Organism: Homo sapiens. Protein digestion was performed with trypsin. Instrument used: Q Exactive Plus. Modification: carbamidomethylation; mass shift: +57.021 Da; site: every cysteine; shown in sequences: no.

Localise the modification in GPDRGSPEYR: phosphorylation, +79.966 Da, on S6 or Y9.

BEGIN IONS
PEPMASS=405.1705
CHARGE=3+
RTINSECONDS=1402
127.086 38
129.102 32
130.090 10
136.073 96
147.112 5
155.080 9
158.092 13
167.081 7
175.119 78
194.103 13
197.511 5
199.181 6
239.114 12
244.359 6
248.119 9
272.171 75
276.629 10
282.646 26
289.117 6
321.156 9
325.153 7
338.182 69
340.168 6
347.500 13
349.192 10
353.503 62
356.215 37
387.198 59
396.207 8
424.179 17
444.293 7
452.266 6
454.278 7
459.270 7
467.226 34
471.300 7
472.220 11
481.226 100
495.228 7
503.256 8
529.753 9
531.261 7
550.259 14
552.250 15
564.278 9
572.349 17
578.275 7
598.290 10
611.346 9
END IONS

Modification at S6 explains y4++ at 282.646, y2 at 338.182 and y3 at 467.226; modification at Y9 does not. It sits on S6: GPDRGS[Phospho]PEYR.

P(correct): 99%
Peak identities: y8-H3PO4++ 481.226, immonium Y 136.073, y1 175.119, y2 338.182, a2 127.086, y3 467.226, y4++ 282.646, b6-H3PO4 552.250, y1-NH3 158.092, b6-H3PO4++ 276.629, b2 155.080, y4 564.278, y2-NH3 321.156, y9-H3PO4++ 529.753, b7-H3PO4++ 325.153